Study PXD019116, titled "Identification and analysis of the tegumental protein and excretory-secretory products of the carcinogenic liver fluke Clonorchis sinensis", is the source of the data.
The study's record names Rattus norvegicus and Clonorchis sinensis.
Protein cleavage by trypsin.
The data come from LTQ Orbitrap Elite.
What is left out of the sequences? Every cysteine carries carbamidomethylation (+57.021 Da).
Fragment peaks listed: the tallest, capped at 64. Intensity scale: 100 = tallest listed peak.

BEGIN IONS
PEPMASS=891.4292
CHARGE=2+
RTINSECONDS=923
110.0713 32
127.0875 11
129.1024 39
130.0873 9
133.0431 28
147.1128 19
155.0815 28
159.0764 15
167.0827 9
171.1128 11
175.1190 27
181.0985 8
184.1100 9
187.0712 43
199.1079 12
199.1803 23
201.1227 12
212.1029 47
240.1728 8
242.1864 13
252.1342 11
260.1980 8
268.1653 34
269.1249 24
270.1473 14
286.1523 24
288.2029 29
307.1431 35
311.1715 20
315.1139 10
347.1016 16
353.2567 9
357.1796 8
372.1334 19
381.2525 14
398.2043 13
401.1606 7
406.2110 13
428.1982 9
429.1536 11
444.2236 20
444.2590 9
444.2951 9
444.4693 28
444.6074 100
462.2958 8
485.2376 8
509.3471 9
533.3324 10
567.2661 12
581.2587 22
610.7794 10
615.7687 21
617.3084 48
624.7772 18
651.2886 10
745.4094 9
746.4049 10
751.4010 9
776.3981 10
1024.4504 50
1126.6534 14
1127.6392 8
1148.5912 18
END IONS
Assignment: GEVSTCPTAQSMATTLK (probable)
Calculated mass: 1780.8335 Da | Explained intensity: 18% | Bond coverage: 7 of 16 | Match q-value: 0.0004 | From protein: Uncharacterized protein (CSKR_200810, A0A8T1MHR9) | Location: 82-98 | Taxon: Clonorchis sinensis | Order not shown by the fragments: G1-E2, V3-C6, P7-Q10, S11-M12
Matched peaks:
mz,ion
129.1024,y1-H2O
130.0873,y1-NH3
133.0431,immonium C(cam)
147.1128,y1
159.0764,a2
187.0712,b2
242.1864,y2-H2O
260.1980,y2
462.2958,y4
533.3324,y5
751.4010,y7
1148.5912,y11